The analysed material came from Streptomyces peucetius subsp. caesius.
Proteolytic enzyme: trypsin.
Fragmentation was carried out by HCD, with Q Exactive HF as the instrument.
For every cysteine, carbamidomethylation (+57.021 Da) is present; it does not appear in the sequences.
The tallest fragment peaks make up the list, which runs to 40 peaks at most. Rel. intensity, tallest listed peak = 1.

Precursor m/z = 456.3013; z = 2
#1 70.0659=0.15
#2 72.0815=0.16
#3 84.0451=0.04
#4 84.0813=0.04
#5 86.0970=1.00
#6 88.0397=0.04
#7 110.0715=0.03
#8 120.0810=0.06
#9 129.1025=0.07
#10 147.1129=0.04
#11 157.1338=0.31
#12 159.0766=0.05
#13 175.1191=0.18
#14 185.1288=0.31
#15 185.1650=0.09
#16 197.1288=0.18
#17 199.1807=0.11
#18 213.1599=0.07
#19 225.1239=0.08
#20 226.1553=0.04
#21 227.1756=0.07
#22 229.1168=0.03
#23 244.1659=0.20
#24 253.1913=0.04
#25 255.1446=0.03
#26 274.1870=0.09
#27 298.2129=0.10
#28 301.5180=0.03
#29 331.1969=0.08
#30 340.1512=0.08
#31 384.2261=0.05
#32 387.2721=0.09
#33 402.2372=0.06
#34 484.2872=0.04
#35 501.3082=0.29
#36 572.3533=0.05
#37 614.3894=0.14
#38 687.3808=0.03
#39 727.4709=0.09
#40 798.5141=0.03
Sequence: LAVLGLTPK (0.65); or LALVGLTPK (0.30)
Measured neutral mass: 910.588 Da
Peak assignments (first sequence): 70.0659 is immonium P, 72.0815 is immonium V, 84.0813 is immonium K-NH3, 86.0970 is immonium L/I, 129.1025 is y1-H2O, 147.1129 is y1, 157.1338 is a2, 185.1288 is b2, 185.1650 is internal-VL-CO, 213.1599 is internal-VL, 226.1553 is y2-H2O, 244.1659 is y2, 727.4709 is y7, 798.5141 is y8